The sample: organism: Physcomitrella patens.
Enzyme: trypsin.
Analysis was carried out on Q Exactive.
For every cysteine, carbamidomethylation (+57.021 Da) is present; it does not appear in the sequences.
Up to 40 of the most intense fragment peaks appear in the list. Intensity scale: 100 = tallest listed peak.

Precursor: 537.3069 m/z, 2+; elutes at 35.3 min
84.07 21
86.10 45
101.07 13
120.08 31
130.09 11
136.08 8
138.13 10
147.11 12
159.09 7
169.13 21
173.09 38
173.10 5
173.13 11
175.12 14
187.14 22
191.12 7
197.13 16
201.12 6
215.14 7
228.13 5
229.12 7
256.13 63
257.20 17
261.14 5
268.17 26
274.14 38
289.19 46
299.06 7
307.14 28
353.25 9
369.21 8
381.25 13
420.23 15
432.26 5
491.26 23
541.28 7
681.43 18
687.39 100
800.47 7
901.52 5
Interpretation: TATIPVALCK - firm
Modifications: only the fixed ones
Chemical formula: C47H84N12O14S
Calculated monoisotopic mass: 1072.5951 Da
Matched intensity: 67%
Bonds covered: 7 of 9
Measured neutral mass: 1072.599 Da
Order taken from the database: T1-A2, P5-V6
Peak assignments: 687.39 [y6], 256.13 [b3-H2O], 86.10 [imm. L/I], 173.09 [b2], 274.14 [b3], 307.14 [y2], 268.17 [int PVA], 491.26 [y4], 187.14 [int TI-CO], 169.13 [int PV-CO], 197.13 [int PV], 420.23 [y3], 381.25 [int IPVA], 147.11 [y1], 130.09 [y1-NH3], 369.21 [b4-H2O], 215.14 [int TI], 800.47 [y7], 541.28 [int PVALC], 901.52 [y8]